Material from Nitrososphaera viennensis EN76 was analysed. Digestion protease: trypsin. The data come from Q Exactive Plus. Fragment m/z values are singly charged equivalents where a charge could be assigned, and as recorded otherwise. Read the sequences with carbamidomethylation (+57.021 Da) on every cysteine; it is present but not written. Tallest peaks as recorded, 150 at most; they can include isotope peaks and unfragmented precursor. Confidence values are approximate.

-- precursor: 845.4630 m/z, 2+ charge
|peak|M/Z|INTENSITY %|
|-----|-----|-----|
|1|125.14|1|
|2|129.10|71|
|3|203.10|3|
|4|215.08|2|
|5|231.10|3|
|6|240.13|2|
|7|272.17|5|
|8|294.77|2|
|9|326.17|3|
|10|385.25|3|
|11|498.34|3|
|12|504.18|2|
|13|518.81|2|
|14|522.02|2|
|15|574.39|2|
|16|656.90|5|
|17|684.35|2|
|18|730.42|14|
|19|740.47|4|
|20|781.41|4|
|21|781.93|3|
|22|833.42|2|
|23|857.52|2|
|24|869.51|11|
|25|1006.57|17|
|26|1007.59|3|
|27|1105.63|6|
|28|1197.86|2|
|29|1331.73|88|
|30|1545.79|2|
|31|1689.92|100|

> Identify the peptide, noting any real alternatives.
1. TEKPEVHEIEIIPR (confidence 99%)

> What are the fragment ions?
precursor = 1689.92; y11 = 1331.73; y8 = 1006.57; y12 2+ = 730.42; y7 = 869.51; y9 = 1105.63; y2 = 272.17; y6 = 740.47; a2 = 203.10; int(PEV) = 326.17; y4 = 498.34; y3 = 385.25; b2 = 231.10; b6 = 684.35